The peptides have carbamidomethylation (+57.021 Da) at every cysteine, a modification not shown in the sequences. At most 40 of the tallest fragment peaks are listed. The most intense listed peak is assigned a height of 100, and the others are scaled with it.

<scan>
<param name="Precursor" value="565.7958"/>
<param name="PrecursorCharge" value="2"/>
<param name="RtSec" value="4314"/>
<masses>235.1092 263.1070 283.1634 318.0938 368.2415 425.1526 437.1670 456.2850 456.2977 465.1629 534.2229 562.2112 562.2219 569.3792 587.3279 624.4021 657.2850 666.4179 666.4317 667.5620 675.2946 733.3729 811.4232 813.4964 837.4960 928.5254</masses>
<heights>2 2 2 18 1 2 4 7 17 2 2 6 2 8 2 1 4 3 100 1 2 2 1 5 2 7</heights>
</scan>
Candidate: SDDFPLPALR
Probability correct: 0.99
Modified residues: none | Elemental formula: C51H79N13O16 | Calculated monoisotopic mass: 1129.5768 Da | Error: +0.2 ppm | Share of listed intensity explained: 85% | Bonds covered: 5 of 9 | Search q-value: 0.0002
Peak annotations:
b3: 318.0938
a4: 437.1670
y4: 456.2977
b4: 465.1629
a5: 534.2229
b5: 562.2112
y5: 569.3792
b6-H2O: 657.2850
y6: 666.4317
b6: 675.2946
y7: 813.4964
y8: 928.5254

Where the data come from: Septimatrevirus and Pbunavirus phages were isolated and characterized for host range against carbapenem-resistant Pseudomonas aeruginosa, cytotoxicity and cocktail stability. Proteomics was used to characterize a purified phage preparation (virion proteins); a single run is deposited. Enzyme used for proteolysis: trypsin. Measured on timsTOF HT.